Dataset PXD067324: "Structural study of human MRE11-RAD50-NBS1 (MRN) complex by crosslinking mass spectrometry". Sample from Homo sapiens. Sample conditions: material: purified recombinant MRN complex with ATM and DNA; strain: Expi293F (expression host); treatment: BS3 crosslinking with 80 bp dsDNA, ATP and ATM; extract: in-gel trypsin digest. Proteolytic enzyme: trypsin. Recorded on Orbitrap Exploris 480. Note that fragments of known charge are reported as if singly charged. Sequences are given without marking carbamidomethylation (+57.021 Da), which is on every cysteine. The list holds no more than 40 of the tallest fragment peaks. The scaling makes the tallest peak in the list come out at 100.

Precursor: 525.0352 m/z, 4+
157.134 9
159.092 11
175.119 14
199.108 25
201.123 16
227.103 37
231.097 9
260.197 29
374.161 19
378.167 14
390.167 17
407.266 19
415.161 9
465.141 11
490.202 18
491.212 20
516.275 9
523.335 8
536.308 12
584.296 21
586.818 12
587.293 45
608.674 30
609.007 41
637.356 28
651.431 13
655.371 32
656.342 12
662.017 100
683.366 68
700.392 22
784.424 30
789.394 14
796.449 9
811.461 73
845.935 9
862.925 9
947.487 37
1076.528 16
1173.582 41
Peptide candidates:
1) ICGRPIVKPEYFTEFLK | 95%
PTMs: only the fixed ones; Chemical formula: C99H153N23O25S; Theoretical neutral mass: 2096.1129 Da; Intensity explained: 61%; Cleavages seen: 12 of 16; Taxon: Homo sapiens; Measured neutral mass: 2096.112 Da
Labelled peaks:
mz,ion
199.11,int. PE-CO
227.10,int. PE
231.10,int. TE
260.20,y2
374.16,int. CGR
378.17,int. FTE
390.17,int. PEY
407.27,y3
536.31,y4
584.30,b5
587.29,y9++
608.67,y15+++
609.01,y15+++ 13C
637.36,y5
662.02,y16+++
784.42,y6
796.45,b7
845.94,b14++
947.49,y7
1076.53,y8
1173.58,y9